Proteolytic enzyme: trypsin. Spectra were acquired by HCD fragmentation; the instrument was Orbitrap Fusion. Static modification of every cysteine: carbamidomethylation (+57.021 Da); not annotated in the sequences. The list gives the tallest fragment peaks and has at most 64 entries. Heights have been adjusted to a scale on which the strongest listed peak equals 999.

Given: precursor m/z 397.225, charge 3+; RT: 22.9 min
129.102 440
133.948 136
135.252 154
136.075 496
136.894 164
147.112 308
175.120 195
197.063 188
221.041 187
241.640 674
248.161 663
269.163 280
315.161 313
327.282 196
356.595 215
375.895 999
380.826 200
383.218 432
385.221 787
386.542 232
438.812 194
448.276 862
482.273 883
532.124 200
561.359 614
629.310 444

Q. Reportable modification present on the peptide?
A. Yes (oxidation on M5).

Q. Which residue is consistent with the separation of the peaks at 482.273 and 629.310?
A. The difference is 147.037, which corresponds to methionine (M) with oxidation, residue mass 147.035.

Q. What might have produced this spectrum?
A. VREPM(+15.99)ISLTK (confident)

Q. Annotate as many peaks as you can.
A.
129.10	y1-H2O
147.11	y1
241.64	b4²⁺
248.16	y2
315.16	b5²⁺
375.90	parent-CH4SO³⁺
385.22	b3
448.28	y4
482.27	b4
561.36	y5
629.31	b5

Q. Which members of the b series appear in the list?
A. b3, b4 and b5.

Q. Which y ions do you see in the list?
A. y1, y2, y4 and y5.

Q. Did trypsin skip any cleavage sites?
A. Missed cleavage count: 1; located after R2.